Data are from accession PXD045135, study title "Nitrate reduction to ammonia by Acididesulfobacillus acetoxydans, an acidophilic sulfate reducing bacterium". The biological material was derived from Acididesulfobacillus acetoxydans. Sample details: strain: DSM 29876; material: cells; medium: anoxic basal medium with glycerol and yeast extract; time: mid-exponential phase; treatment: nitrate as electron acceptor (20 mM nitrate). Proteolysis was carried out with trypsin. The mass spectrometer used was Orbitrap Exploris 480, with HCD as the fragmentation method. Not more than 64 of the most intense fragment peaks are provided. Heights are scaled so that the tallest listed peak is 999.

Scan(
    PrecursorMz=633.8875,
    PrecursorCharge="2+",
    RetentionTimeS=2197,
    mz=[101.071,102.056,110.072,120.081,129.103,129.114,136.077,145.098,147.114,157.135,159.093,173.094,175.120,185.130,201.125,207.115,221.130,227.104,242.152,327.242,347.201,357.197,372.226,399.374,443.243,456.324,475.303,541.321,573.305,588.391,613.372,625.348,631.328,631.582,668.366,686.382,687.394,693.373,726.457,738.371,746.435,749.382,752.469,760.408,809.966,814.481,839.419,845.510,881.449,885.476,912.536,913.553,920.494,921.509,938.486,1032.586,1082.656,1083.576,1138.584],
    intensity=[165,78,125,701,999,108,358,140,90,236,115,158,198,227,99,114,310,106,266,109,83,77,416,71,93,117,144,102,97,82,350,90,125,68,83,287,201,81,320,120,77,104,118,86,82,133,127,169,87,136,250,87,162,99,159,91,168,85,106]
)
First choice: ALGLWLGALPAGK
ID confidence: 99%
Close rivals: none
Formula: C61H99N15O14
Calculated monoisotopic mass: 1265.7496 Da
Matched intensity: 34%
Bonds covered: 7 of 12
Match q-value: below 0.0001
Protein: Glutamate N-acetyltransferase (DEACI_0352, A0A8S0XZF8)
Residues: 26-38
Observed mass: 1265.760 Da
Peak identities: 129.103 = y1-H2O | 372.226 = y4 | 613.372 = y7 | 726.457 = y8 | 242.152 = b3 | 912.536 = y9 | 157.135 = a2 | 185.130 = b2 | 159.093 = imm(W) | 541.321 = b5 | 147.114 = y1 | 357.197 = internal GLW